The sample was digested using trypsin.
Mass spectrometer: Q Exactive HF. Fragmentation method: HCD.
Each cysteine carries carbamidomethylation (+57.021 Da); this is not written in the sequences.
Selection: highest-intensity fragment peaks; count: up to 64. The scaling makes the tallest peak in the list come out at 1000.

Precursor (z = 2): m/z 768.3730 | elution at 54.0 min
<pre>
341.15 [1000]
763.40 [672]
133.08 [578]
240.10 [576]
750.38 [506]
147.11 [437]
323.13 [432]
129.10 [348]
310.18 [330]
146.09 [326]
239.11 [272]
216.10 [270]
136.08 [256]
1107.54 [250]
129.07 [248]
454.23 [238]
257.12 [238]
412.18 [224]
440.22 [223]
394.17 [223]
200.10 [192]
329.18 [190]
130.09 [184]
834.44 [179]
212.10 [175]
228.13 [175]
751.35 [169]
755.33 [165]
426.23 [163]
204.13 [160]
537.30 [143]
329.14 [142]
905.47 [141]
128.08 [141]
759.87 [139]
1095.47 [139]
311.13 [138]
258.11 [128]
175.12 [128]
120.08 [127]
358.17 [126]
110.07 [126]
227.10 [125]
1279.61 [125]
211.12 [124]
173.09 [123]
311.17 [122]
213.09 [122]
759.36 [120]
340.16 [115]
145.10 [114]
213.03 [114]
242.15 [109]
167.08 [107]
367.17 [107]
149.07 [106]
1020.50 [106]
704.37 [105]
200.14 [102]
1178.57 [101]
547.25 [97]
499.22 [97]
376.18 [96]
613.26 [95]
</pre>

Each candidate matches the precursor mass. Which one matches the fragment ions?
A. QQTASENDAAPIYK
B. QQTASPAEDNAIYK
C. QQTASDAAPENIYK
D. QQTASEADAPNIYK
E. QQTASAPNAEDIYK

Chosen: C (QQTASDAAPENIYK). Counting the matched b and y ions gives 8 for A, 8 for B, 12 for C, 9 for D and 8 for E.

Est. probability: 99%
Assigned peaks: 147.11 -> y1, 310.18 -> y2, 537.30 -> y4, 763.40 -> y6, 834.44 -> y7, 905.47 -> y8, 1020.50 -> y9, 1107.54 -> y10, 1178.57 -> y11, 1279.61 -> y12, 257.12 -> b2, 358.17 -> b3, 129.10 -> y1-H2O, 130.09 -> y1-NH3, 239.11 -> b2-H2O, 240.10 -> b2-NH3, 340.16 -> b3-H2O, 341.15 -> b3-NH3, 412.18 -> b4-NH3, 499.22 -> b5-NH3, 613.26 -> b6-H2O, 755.33 -> b8-H2O, 1095.47 -> b11-H2O, 759.36 -> precursor-H2O 2+, 145.10 -> internal TA-CO, 173.09 -> internal TA, 200.14 -> internal NI-CO, 227.10 -> internal PE, 228.13 -> internal NI, 258.11 -> internal DAA, 454.23 -> internal PENI, 136.08 -> imm. Y, 759.87 -> precursor-H2O 2+ isotope